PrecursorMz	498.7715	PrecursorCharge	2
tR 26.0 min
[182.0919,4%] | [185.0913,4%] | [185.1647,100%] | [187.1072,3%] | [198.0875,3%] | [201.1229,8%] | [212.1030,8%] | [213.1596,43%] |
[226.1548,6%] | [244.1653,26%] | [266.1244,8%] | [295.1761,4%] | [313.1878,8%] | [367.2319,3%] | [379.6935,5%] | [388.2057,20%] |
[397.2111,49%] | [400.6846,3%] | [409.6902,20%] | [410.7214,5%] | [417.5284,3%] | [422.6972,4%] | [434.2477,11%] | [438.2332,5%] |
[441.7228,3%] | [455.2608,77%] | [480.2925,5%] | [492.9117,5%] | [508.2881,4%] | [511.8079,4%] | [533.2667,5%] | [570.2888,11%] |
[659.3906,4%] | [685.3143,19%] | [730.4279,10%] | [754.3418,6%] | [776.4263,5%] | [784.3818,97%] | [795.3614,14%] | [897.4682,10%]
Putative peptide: VIVDDPNPK (99%)
Formula: C44H73N11O15
Calculated mass: 995.5288 Da
Protein: Prohibitin-like protein (CTHT_0006590, G0RYG3)
Protein positions: 48-56
Taxon: Chaetomium thermophilum
Residues the ladder does not order: P6-N7, P8-K9
Fragment ions:
  244.17 y2
  455.26 y4
  570.29 y5
  685.31 y6
  784.38 y7
  897.47 y8
  213.16 b2
  226.15 y2-H2O
  438.23 y4-NH3
  185.16 a2
  212.10 internal PN

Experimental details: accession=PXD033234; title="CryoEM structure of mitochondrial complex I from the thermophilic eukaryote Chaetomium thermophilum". The biological source of the sample is Thermochaetoides thermophila. Sample conditions: material: purified mitochondrial complex I. Digest: trypsin. Note that the data were acquired on Orbitrap Fusion Lumos with HCD fragmentation.